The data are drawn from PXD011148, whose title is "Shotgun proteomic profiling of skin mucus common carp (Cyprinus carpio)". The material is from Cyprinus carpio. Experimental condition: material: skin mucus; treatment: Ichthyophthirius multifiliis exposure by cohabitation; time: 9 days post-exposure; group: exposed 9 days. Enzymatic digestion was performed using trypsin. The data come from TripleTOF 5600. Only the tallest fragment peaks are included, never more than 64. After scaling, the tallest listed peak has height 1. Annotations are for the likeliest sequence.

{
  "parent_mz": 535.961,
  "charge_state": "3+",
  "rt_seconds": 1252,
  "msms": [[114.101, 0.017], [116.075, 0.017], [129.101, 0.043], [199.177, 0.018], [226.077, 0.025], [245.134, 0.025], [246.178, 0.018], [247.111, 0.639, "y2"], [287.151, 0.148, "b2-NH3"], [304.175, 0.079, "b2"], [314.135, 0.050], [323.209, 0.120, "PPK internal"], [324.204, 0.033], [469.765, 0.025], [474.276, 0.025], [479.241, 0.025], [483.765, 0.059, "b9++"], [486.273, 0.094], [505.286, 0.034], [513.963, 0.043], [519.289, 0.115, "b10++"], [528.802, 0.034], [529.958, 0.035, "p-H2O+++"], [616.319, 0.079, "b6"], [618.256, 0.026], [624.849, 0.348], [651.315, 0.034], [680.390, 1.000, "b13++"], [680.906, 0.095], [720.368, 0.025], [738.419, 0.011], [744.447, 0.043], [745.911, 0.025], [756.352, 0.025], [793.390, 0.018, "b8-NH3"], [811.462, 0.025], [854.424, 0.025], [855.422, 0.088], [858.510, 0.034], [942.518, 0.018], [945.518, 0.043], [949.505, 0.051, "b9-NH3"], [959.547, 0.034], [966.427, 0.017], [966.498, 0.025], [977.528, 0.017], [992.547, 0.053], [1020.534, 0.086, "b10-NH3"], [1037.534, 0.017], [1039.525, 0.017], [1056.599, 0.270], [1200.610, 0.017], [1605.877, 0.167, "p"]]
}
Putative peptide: FRPTGGPPRAPPKPM [very likely]
Elemental formula: C73H116N22O17S
Share of listed intensity explained: 58%
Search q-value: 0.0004
Neutral mass: 1604.861 Da